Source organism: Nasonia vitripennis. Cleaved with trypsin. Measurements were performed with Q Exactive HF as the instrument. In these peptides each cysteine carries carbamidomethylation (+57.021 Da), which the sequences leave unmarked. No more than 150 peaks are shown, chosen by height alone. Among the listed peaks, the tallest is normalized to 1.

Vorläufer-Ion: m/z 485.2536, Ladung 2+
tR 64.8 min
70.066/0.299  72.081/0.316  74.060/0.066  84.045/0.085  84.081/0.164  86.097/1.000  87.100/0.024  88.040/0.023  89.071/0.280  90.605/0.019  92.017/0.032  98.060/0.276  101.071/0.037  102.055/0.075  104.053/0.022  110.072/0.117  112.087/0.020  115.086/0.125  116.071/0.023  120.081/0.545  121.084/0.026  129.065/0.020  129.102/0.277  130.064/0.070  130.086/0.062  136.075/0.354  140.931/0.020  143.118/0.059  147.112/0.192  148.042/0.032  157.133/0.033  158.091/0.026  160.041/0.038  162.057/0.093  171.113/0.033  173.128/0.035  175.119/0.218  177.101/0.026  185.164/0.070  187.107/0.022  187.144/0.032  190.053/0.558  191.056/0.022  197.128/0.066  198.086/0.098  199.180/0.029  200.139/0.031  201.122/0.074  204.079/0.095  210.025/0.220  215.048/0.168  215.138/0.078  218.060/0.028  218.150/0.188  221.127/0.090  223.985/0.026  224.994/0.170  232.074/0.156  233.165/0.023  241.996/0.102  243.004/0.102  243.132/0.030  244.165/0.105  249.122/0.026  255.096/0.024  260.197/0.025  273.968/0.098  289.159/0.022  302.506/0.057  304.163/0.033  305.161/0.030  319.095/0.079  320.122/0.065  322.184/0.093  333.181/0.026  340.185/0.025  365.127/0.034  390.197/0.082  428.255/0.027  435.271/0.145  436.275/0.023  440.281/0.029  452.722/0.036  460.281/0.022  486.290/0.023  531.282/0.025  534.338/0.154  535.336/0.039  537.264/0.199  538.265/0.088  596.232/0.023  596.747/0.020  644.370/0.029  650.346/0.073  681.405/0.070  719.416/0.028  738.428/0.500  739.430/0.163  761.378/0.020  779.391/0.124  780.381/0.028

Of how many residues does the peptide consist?
A total of 8 residues.

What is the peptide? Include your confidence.
#1 ACGFVIFR | 0.99

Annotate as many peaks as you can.
72.081 (V immonium) | 86.097 (L/I immonium) | 87.100 (L/I immonium iso1) | 112.087 (R-NH3 immonium) | 120.081 (F immonium) | 121.084 (F immonium iso1) | 158.091 (y1-NH3) | 175.119 (y1) | 204.079 (a2) | 232.074 (b2) | 304.163 (int GFV) | 305.161 (y2-NH3) | 322.184 (y2) | 365.127 (int CGF) | 435.271 (y3) | 436.275 (y3 iso1) | 534.338 (y4) | 681.405 (y5) | 738.428 (y6) | 739.430 (y6 iso1)

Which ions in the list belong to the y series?
y1, y2, y3, y4, y5 and y6.

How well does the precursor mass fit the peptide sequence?
The error is +2.5 ppm, given a calculated m/z of 485.2524.

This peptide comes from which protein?
Bis(5'-nucleosyl)-tetraphosphatase [asymmetrical] (100117701, A0A7M7G8E6), residues 7 to 14.